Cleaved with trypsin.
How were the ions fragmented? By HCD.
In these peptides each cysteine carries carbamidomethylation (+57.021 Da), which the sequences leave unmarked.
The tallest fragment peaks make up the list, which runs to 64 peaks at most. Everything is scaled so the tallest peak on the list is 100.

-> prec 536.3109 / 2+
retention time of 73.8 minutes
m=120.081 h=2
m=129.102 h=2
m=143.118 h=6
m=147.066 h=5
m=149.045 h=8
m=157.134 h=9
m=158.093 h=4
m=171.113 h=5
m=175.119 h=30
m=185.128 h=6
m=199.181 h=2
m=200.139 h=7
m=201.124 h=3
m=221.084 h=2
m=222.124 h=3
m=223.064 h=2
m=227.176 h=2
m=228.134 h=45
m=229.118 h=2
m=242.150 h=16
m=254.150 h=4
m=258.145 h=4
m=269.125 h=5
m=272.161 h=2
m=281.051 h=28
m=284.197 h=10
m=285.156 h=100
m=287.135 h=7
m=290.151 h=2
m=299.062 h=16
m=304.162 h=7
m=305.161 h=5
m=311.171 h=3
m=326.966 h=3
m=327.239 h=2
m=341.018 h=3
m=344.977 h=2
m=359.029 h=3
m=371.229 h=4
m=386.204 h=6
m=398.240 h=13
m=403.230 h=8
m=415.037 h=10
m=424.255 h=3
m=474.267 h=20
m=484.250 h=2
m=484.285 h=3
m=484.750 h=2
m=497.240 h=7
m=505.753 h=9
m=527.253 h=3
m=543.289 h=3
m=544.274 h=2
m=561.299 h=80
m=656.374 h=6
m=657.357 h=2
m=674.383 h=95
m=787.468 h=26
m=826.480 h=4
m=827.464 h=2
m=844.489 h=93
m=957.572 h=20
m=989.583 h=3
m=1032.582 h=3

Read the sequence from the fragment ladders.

For the precursor at m/z 536.3109 in charge state 2+, the neutral mass is 1070.607 Da.

In the y series, reading runs from the C-terminus and begins at water plus a proton (19.018):
y1 175.119: +156.101 = R
y2 304.162: +129.043 = E
y3 403.230: +99.068 = V
y4 474.267: +71.037 = A
y5 561.299: +87.032 = S
y6 674.383: +113.084 = L/I
y7 787.468: +113.085 = L/I
y8 844.489: +57.021 = G
y9 957.572: +113.083 = L/I
Final y -> MH+: 114.04 = a mass that would fit N, or G + G

Take a proton (1.007) as the start and read the b series from the N-terminus:
b2 228.134: +227.127 = a mass that would fit A + R, or L/I + N, or Q + V
b3 285.156: +57.022 = G
b4 398.240: +113.084 = L/I

Together the steps give <gap 114.04>LGLLSAVER, with each open stretch written as its mass. L = Leu or Ile.

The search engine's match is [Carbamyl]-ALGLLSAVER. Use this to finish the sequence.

114.04 = [Carbamyl]-A (calculated 114.043)
Whole peptide: calculated 1070.608 Da, measured 1070.607.

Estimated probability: 0.99
Assigned peaks: 143.12: internal LG-CO; 158.09: y1-NH3; 171.11: internal LG; 175.12: y1; 199.18: internal LL-CO; 200.14: a2; 201.12: internal LS; 227.18: internal LL; 228.13: b2; 229.12: internal VE; 254.15: internal LSA-H2O; 258.15: internal SAV; 272.16: internal LSA; 284.20: internal LGL; 285.16: b3; 287.14: y2-NH3; 304.16: y2; 371.23: internal GLLS; 386.20: y3-NH3; 398.24: b4; 403.23: y3; 474.27: y4; 543.29: y5-H2O; 544.27: y5-NH3; 561.30: y5; 656.37: y6-H2O; 657.36: y6-NH3; 674.38: y6; 787.47: y7; 826.48: y8-H2O; 827.46: y8-NH3; 844.49: y8; 957.57: y9